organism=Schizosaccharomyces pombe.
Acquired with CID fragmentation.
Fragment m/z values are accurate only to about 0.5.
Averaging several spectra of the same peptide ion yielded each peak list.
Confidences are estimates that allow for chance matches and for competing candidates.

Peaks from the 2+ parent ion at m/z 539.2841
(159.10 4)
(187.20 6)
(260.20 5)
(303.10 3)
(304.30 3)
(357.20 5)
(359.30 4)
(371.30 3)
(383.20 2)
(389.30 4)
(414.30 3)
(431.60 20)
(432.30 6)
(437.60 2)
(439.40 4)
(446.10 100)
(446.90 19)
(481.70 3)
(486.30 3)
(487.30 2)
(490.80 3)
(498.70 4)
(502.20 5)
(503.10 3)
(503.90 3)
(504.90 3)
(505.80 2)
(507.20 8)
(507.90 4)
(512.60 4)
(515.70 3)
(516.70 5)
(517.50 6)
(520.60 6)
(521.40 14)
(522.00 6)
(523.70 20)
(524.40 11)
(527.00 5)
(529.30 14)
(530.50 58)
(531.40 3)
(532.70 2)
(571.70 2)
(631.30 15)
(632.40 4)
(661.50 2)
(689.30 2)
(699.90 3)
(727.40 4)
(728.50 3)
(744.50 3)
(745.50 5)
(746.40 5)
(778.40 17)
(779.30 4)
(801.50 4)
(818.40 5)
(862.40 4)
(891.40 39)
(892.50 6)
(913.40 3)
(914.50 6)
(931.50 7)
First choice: SVLM(ox)NQELK
Confidence: confident, 99%
Other contenders: none
PTMs: oxidation on M4; Bonds covered: 6 of 8; Stretches of unproven order: S1-V2, N5-Q6
Marked peaks:
  159.10 a2
  187.20 b2
  260.20 y2
  371.30 y3-H2O
  389.30 y3
  446.10 y7²⁺
  530.50 parent-H2O²⁺
  631.30 y5
  632.40 y5 13C
  689.30 b6
  778.40 y6
  779.30 y6 13C
  818.40 b7
  891.40 y7
  892.50 y7 13C
  913.40 b8-H2O
  914.50 b8-NH3
  931.50 b8